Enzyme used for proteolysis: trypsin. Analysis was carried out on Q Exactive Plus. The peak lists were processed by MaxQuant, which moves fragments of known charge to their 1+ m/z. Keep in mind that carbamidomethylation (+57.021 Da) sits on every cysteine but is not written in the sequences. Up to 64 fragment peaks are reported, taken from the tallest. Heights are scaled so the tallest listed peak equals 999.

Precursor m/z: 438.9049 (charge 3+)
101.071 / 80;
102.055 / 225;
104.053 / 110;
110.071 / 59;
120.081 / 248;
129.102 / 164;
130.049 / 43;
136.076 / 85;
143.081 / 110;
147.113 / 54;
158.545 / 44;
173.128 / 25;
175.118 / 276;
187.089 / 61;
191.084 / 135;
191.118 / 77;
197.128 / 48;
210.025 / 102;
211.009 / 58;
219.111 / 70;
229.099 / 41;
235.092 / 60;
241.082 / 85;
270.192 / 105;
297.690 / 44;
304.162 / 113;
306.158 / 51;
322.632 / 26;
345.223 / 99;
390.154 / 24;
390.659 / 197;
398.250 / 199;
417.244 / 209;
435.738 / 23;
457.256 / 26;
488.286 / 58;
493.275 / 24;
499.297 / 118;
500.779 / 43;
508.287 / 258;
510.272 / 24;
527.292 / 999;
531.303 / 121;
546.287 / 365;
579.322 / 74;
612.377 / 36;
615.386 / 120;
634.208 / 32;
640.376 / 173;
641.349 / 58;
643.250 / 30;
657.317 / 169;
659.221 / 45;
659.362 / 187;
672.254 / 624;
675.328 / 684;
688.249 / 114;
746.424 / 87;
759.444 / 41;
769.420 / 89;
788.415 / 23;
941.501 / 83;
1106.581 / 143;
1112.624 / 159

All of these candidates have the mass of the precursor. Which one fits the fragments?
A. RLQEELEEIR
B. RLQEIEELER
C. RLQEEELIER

The answer is B. The matched b and y ions number 9 for A, 11 for B and 8 for C.

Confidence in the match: very strong, 99%
Peaks accounted for: imm Q (101.071); imm E (102.055); y1 (175.118); b3-NH3^2+ (191.118); b2 (270.192); y2 (304.162); b3 (398.250); y3 (417.244); a4 (499.297); b4-NH3 (510.272); b4 (527.292); y4 (546.287); b5 (640.376); y5-H2O (657.317); y5 (675.328); b6 (769.420); y6 (788.415)